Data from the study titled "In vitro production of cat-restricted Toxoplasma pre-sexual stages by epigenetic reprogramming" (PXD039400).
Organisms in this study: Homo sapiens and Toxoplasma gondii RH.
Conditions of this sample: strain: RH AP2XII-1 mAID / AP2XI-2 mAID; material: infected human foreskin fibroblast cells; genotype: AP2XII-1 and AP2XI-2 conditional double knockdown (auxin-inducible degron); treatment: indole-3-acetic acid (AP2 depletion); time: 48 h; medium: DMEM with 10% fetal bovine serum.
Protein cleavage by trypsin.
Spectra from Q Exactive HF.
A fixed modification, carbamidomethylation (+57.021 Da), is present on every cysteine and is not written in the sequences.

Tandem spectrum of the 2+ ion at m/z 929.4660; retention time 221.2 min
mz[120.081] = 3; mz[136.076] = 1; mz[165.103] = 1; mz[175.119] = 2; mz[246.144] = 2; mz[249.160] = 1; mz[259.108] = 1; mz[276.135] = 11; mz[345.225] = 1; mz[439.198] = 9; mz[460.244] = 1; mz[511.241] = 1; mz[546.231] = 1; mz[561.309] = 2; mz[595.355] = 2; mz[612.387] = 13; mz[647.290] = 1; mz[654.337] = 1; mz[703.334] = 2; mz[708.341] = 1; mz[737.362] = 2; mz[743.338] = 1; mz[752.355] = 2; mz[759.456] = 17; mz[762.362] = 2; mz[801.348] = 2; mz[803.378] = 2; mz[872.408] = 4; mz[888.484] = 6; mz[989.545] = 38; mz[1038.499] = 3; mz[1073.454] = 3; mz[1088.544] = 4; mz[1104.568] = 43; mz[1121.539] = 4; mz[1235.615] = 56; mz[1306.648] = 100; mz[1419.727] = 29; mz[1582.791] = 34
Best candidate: FQYIAMDTEFPGIVAR
Confidence: secure, 99%
Mass error: +2.3 ppm
Matched intensity: 89%
Backbone bonds with an ion: 11 of 15
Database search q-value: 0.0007
Order taken from the database: F1-Q2, P11-I13, V14-A15
Assignments:
ion	m/z
imm. F	120.081
imm. Y	136.076
y1	175.119
b2-NH3	259.108
b2	276.135
y3	345.225
b3	439.198
y6-NH3	595.355
y6	612.387
y7	759.456
y8	888.484
y9	989.545
y10	1104.568
y11	1235.615
y12	1306.648
y13	1419.727
y14	1582.791